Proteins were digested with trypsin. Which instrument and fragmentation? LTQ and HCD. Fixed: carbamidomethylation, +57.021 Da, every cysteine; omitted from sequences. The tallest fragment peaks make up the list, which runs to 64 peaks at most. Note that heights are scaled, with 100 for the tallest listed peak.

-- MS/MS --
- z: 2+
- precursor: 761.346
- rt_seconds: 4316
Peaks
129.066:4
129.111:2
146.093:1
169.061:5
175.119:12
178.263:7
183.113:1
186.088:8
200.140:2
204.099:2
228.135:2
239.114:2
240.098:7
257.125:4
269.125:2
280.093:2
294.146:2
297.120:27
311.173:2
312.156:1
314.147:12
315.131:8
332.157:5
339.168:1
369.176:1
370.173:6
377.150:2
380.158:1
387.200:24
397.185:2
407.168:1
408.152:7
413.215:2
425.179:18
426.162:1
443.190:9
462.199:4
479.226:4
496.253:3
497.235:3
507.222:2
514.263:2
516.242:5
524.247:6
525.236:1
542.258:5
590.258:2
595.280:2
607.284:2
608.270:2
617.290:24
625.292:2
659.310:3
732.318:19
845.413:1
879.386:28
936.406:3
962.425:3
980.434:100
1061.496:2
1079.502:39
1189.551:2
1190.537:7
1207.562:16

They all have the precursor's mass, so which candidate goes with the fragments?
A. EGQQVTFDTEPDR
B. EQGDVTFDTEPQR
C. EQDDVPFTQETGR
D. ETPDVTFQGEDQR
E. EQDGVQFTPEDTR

(A)
b and y ions matched in the spectrum: 12 for A, 4 for B, 1 for C, 5 for D and 3 for E.

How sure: 99%
Marked peaks: b2-H2O = 169.061, y1 = 175.119, internal-GQ = 186.088, internal-QV-CO = 200.140, internal-QV = 228.135, internal-QQ = 257.125, b3-H2O = 297.120, internal-GQQ = 314.147, b3 = 315.131, y3-NH3 = 370.173, y3 = 387.200, internal-GQQV = 413.215, b4-H2O = 425.179, b4-NH3 = 426.162, b4 = 443.190, a5 = 514.263, y4 = 516.242, b5-H2O = 524.247, b5-NH3 = 525.236, b5 = 542.258, y10-H2O++ = 595.280, y5 = 617.290, b6-H2O = 625.292, y11-H2O++ = 659.310, y6 = 732.318, y7 = 879.386, y8-H2O = 962.425, y8 = 980.434, y9-H2O = 1061.496, y9 = 1079.502, y10-H2O = 1189.551, y10-NH3 = 1190.537, y10 = 1207.562